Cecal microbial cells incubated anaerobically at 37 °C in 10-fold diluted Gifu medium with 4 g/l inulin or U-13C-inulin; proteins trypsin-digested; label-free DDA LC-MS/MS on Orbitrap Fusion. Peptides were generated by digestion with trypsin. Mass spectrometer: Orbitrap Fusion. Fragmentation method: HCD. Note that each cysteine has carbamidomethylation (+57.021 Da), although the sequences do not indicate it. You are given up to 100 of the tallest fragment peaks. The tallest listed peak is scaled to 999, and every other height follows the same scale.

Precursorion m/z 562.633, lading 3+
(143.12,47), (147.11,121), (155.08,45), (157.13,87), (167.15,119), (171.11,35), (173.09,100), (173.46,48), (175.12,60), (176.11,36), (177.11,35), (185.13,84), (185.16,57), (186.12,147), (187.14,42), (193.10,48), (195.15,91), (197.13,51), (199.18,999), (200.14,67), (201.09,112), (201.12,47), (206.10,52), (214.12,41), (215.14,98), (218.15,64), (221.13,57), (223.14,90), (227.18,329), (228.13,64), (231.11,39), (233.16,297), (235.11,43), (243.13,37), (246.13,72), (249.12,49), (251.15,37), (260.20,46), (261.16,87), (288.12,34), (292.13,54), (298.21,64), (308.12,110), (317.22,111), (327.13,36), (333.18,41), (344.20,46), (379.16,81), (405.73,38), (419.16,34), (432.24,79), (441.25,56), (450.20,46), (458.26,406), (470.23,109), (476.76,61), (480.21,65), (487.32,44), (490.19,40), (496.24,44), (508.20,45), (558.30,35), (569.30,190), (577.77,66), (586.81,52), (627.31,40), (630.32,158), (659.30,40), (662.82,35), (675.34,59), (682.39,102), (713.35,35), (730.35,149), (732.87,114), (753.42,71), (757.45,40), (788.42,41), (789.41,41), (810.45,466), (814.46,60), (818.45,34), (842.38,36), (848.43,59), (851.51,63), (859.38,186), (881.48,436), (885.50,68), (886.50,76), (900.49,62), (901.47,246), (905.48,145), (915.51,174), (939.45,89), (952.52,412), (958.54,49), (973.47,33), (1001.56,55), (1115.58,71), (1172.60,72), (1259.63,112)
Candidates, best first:
1. IIAESGYAAGAIHDGLK, very strong, 99%
Backbone bonds with an ion: 15 of 16
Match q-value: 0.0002
Neutral mass: 1684.877 Da
Order not shown by the fragments: none
Annotated peaks:
143.12  int(GL-CO)
147.11  y1
157.13  int(IA-CO)
171.11  int(GL)
173.09  int(AE-CO)
185.13  int(IA)
199.18  a2
201.09  int(AE)
227.18  b2
235.11  int(YA)
251.15  int(IH)
260.20  y2
288.12  int(AES)
292.13  int(GYA)
298.21  b3
308.12  int(SGY)
317.22  y3
379.16  int(SGYA)
405.73  y8++
432.24  y4
441.25  y9++
476.76  y10++
558.30  y11++
569.30  y5
586.81  y12++
630.32  y13++
682.39  y6
730.35  y15++
753.42  y7
810.45  y8
881.48  y9
952.52  y10
1115.58  y11
1172.60  y12
1259.63  y13